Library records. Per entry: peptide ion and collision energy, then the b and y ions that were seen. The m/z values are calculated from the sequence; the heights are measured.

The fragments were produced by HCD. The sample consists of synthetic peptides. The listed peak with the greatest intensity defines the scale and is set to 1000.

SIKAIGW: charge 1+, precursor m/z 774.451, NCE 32
(201.123, 60) <b2+>
(205.097, 40) <y1+>
(262.119, 90) <y2+>
(329.218, 110) <b3+>
(375.203, 20) <y3+>
(400.255, 1000) <b4+>
(446.240, 30) <y4+>
(513.340, 430) <b5+>
(570.361, 90) <b6+>
(574.335, 230) <y5+>

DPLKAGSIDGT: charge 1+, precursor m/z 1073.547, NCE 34
(213.087, 660) <b2+>
(292.114, 10) <y3+>
(326.171, 1000) <b3+>
(405.198, 20) <y4+>
(454.266, 480) <b4+>
(525.303, 870) <b5+>
(582.325, 310) <b6+>
(620.289, 90) <y7+>
(669.357, 250) <b7+>
(748.384, 630) <y8+>
(782.441, 400) <b8+>
(861.468, 110) <y9+>
(897.468, 170) <b9+>
(954.489, 50) <b10+>
(958.520, 680) <y10+>

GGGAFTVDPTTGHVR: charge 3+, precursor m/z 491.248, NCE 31
(115.050, 80) <b2+>
(172.072, 480) <b3+>
(175.119, 90) <y1+>
(234.638, 10) <y4++>
(243.109, 300) <b4+>
(274.187, 40) <y2+>
(285.161, 30) <y5++>
(335.685, 30) <y6++>
(384.212, 1000) <y7++>
(390.177, 70) <b5+>
(411.246, 40) <y3+>
(441.725, 450) <y8++>
(468.268, 160) <y4+>
(491.259, 470) <y9++>
(541.783, 220) <y10++>
(569.315, 230) <y5+>
(590.293, 30) <b7+>
(615.317, 130) <y11++>
(670.363, 150) <y6+>
(767.416, 910) <y7+>
(882.443, 440) <y8+>
(981.511, 120) <y9+>
(1082.559, 20) <y10+>

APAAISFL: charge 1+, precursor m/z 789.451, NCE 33
(169.097, 240) <b2+>
(240.134, 800) <b3+>
(279.170, 90) <y2+>
(311.171, 1000) <b4+>
(424.255, 310) <b5+>
(479.286, 30) <y4+>
(511.287, 150) <b6+>
(658.356, 40) <b7+>

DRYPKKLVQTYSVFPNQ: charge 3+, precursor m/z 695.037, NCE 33
(147.076, 1000) <y1+>
(261.119, 180) <y2+>
(272.135, 70) <b2+>
(358.172, 580) <y3+>
(435.199, 70) <b3+>
(505.241, 60) <y4+>
(615.354, 80) <b10++>
(660.346, 90) <b5+>
(696.885, 110) <b11++>
(740.401, 180) <b12++>
(776.430, 60) <y13++>
(788.441, 130) <b6+>
(789.936, 360) <b13++>
(863.470, 280) <b14++>
(1000.594, 60) <b8+>

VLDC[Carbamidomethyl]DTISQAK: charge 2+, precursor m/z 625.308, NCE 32
(147.113, 70) <y1+>
(213.160, 450) <b2+>
(218.150, 150) <y2+>
(328.187, 180) <b3+>
(346.208, 120) <y3+>
(433.241, 660) <y4+>
(461.719, 90) <y8++>
(519.232, 20) <y9++>
(546.325, 180) <y5+>
(575.774, 40) <y10++>
(603.244, 20) <b5+>
(647.372, 310) <y6+>
(704.292, 10) <b6+>
(762.399, 320) <y7+>
(904.408, 20) <b8+>
(922.430, 350) <y8+>
(1037.457, 1000) <y9+>
(1150.541, 130) <y10+>

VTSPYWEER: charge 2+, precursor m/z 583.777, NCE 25
(175.119, 30) <y1+>
(201.123, 420) <b2+>
(288.155, 30) <b3+>
(304.162, 80) <y2+>
(391.677, 80) <y5++>
(433.204, 90) <y3+>
(440.203, 910) <y6++>
(483.719, 1000) <y7++>
(534.243, 50) <y8++>
(619.283, 290) <y4+>
(782.347, 170) <y5+>
(879.400, 910) <y6+>
(966.432, 970) <y7+>
(1067.479, 190) <y8+>

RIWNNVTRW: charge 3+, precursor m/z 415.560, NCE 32
(205.097, 200) <y1+>
(228.640, 50) <b3++>
(270.192, 400) <b2+>
(361.198, 270) <y2+>
(456.272, 150) <b3+>
(462.246, 1000) <y3+>
(561.314, 180) <y4+>
(570.315, 450) <b4+>
(675.357, 90) <y5+>
(684.358, 420) <b5+>

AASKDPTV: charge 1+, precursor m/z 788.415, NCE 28
(316.187, 150) <y3+>
(358.208, 140) <b4+>
(431.214, 90) <y4+>
(473.235, 1000) <b5+>
(559.309, 70) <y5+>
(570.288, 40) <b6+>
(646.341, 70) <y6+>
(671.336, 120) <b7+>
(717.378, 40) <y7+>

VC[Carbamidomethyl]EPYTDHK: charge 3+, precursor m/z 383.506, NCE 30
(142.589, 20) <y2++>
(147.113, 100) <y1+>
(250.627, 10) <y4++>
(260.106, 440) <b2+>
(284.172, 890) <y2+>
(332.158, 20) <y5++>
(380.685, 230) <y6++>
(389.149, 250) <b3+>
(399.199, 210) <y3+>
(486.202, 130) <b4+>
(500.246, 620) <y4+>
(525.221, 40) <y8++>
(663.310, 300) <y5+>
(760.362, 1000) <y6+>

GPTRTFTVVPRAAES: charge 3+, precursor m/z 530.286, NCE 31
(106.050, 90) <y1+>
(155.081, 20) <b2+>
(315.664, 50) <y6++>
(330.677, 10) <b6++>
(365.198, 20) <y7++>
(381.201, 40) <b7++>
(412.230, 30) <b4+>
(430.735, 40) <b8++>
(513.278, 40) <b5+>
(533.268, 20) <y5+>
(606.846, 10) <b11++>
(630.321, 1000) <y6+>
(642.365, 20) <b12++>
(660.346, 50) <b6+>
(667.365, 10) <y12++>
(677.883, 40) <b13++>
(717.889, 40) <y13++>
(729.389, 190) <y7+>
(742.404, 160) <b14++>
(761.394, 150) <b7+>
(828.457, 80) <y8+>
(860.462, 300) <b8+>
(929.505, 20) <y9+>
(959.531, 30) <b9+>

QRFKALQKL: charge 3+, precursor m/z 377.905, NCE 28
(132.102, 871) <y1+>
(251.173, 74) <y4++>
(260.197, 926) <y2+>
(280.669, 93) <b4++>
(285.167, 370) <b2+>
(286.692, 74) <y5++>
(316.187, 444) <b5++>
(372.729, 463) <b6++>
(388.255, 407) <y3+>
(424.274, 74) <y7++>
(432.235, 370) <b3+>
(436.759, 352) <b7++>
(500.806, 1000) <b8++>
(502.324, 148) <y8++>
(560.330, 1000) <b4+>
(572.377, 463) <y5+>
(631.367, 407) <b5+>
(744.452, 500) <b6+>
(872.510, 444) <b7+>

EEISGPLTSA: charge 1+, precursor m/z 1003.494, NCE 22
(259.092, 10) <b2+>
(278.135, 40) <y3+>
(372.177, 10) <b3+>
(459.209, 30) <b4+>
(488.271, 750) <y5+>
(516.230, 60) <b5+>
(545.293, 690) <y6+>
(613.283, 90) <b6+>
(632.325, 860) <y7+>
(726.367, 510) <b7+>
(745.409, 320) <y8+>
(827.415, 1000) <b8+>
(914.447, 430) <b9+>